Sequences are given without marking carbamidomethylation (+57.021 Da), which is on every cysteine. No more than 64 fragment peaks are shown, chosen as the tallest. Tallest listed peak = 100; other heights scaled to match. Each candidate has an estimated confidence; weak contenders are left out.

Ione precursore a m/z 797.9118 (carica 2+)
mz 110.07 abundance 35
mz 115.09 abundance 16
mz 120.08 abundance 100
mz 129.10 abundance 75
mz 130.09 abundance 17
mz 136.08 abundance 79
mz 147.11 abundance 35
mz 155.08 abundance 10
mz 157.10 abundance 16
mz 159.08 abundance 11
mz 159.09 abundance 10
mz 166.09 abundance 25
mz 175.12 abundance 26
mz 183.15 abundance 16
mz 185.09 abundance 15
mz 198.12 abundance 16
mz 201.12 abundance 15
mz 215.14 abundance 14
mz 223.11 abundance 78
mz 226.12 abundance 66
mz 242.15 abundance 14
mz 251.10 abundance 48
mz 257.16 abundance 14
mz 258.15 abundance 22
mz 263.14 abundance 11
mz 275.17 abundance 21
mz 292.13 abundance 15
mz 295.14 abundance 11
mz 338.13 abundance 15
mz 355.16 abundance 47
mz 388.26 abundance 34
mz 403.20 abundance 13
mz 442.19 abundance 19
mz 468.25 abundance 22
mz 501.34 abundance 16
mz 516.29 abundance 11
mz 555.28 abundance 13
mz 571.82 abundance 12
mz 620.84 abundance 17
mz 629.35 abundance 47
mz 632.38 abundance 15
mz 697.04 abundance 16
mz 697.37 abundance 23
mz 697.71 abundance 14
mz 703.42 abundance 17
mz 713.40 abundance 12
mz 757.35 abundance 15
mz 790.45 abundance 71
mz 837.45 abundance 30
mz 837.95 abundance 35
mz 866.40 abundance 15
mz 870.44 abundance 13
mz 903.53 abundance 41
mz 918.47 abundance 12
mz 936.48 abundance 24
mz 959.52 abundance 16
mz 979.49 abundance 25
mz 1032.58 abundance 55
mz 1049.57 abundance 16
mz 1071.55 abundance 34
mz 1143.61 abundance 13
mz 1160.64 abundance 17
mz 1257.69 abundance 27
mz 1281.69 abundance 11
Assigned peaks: 147.11: y1 +K, 275.17: y2 +Q, 388.26: y3 +L, 501.34: y4 +I, 632.38: y5 +M, 703.42: y6 +A, 790.45: y7 +S, 903.53: y8 +I, 1032.58: y9 +E, 1160.64: y10 +Q, 1257.69: y11 +P, 629.35: y11^2, 251.10: b2 +SY, 338.13: b3 +S, 129.10: y1-H2O, 130.09: y1-NH3, 257.16: y2-H2O, 258.15: y2-NH3, 1143.61: y10-NH3, 571.82: y10-H2O^2, 620.84: y11-NH3^2, 223.11: a2, 157.10: int SP-CO, 159.08: int SA, 185.09: int SP, 198.12: int PQ-CO, 201.12: int IS, 226.12: int PQ, 242.15: int LQ, 355.16: int PQE, 403.20: int ISAM, 442.19: int SPQE, 468.25: int PQEI, 555.28: int PQEIS, 136.08: immonium Y
Potential peptides:
1. SYSPQEISAMILQK: 99%
Mass error: +1.1 ppm | Matched intensity: 63% | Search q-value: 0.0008 | Neutral mass: 1593.809 Da

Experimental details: Enzyme: trypsin. Acquisition: HCD on Orbitrap Exploris 480.